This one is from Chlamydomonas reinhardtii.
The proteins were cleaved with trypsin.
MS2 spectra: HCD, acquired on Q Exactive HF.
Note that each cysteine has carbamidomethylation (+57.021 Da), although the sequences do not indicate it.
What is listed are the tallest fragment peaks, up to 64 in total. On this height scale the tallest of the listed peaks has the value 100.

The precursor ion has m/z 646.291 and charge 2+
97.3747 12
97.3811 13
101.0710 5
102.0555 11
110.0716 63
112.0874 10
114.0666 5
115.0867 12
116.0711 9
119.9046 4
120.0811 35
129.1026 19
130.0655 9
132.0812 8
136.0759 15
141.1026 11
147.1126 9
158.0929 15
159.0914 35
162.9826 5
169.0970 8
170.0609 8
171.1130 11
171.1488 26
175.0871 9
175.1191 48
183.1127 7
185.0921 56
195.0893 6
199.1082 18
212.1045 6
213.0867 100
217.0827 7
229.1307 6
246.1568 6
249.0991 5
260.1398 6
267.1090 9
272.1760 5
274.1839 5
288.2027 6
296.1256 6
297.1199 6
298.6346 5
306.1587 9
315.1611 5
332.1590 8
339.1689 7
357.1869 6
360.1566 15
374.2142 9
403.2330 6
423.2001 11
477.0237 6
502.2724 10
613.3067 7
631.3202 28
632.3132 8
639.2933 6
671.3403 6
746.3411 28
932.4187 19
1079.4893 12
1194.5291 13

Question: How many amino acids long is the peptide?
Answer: Length: 11 residues.

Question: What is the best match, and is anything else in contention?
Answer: PDFWDEQGAAR (confidence 99%)

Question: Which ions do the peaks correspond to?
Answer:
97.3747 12 none
97.3811 13 none
101.0710 5 immonium Q
102.0555 11 immonium E
110.0716 63 none
112.0874 10 immonium R-NH3
114.0666 5 none
115.0867 12 none
116.0711 9 none
119.9046 4 none
120.0811 35 immonium F
129.1026 19 none
130.0655 9 none
132.0812 8 none
136.0759 15 none
141.1026 11 none
147.1126 9 none
158.0929 15 y1-NH3
159.0914 35 immonium W
162.9826 5 none
169.0970 8 none
170.0609 8 none
171.1130 11 none
171.1488 26 none
175.0871 9 none
175.1191 48 y1
183.1127 7 none
185.0921 56 a2
195.0893 6 none
199.1082 18 none
212.1045 6 none
213.0867 100 b2
217.0827 7 none
229.1307 6 y2-NH3
246.1568 6 y2
249.0991 5 none
260.1398 6 none
267.1090 9 none
272.1760 5 none
274.1839 5 none
288.2027 6 none
296.1256 6 none
297.1199 6 none
298.6346 5 none
306.1587 9 none
315.1611 5 none
332.1590 8 a3
339.1689 7 none
357.1869 6 y4-NH3
360.1566 15 b3
374.2142 9 y4
403.2330 6 none
423.2001 11 none
477.0237 6 none
502.2724 10 y5
613.3067 7 y6-H2O
631.3202 28 y6
632.3132 8 none
639.2933 6 none
671.3403 6 none
746.3411 28 y7
932.4187 19 y8
1079.4893 12 y9
1194.5291 13 y10